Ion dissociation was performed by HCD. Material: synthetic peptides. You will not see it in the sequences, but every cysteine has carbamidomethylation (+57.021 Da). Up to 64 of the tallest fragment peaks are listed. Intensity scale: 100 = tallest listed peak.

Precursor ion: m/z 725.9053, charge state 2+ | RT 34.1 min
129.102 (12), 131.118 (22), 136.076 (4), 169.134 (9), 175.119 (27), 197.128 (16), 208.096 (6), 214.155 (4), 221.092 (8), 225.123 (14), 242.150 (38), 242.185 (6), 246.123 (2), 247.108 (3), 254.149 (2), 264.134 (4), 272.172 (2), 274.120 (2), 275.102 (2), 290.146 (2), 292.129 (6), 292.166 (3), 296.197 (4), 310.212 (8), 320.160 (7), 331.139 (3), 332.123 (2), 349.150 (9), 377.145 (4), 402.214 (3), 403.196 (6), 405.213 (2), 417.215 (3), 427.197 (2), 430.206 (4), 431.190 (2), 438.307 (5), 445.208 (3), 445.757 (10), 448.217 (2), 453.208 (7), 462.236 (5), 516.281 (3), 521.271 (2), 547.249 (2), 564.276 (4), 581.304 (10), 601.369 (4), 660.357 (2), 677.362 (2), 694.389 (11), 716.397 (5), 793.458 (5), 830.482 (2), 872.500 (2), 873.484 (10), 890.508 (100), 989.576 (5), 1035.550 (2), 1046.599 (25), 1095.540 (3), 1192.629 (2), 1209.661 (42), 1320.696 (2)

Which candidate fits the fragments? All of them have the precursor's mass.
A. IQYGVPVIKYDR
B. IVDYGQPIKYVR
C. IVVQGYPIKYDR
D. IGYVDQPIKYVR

The answer is A.

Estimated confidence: 99%
Ions assigned: immonium Y 136.076, int VP-CO 169.134, y1 175.119, int VP 197.128, a2 214.155, int YG 221.092, b2-NH3 225.123, b2 242.150, int IK 242.185, int GVP 254.149, int QY-CO 264.134, y2 290.146, int QY 292.129, int KY 292.166, int VPV 296.197, int PVI 310.212, int YGV 320.160, int QYG 349.150, b3 405.213, int YGVP 417.215, int PVIK 438.307, b4-NH3 445.208, y7^2 445.757, int QYGV 448.217, y3 453.208, b4 462.236, y4-NH3 564.276, y4 581.304, int PVIKY 601.369, y11-H2O^2 660.357, y5-NH3 677.362, y5 694.389, int PVIKYD 716.397, y6 793.458, y7-H2O 872.500, y7-NH3 873.484, y7 890.508, y8 989.576, y9 1046.599, y10-NH3 1192.629, y10 1209.661, y11-NH3 1320.696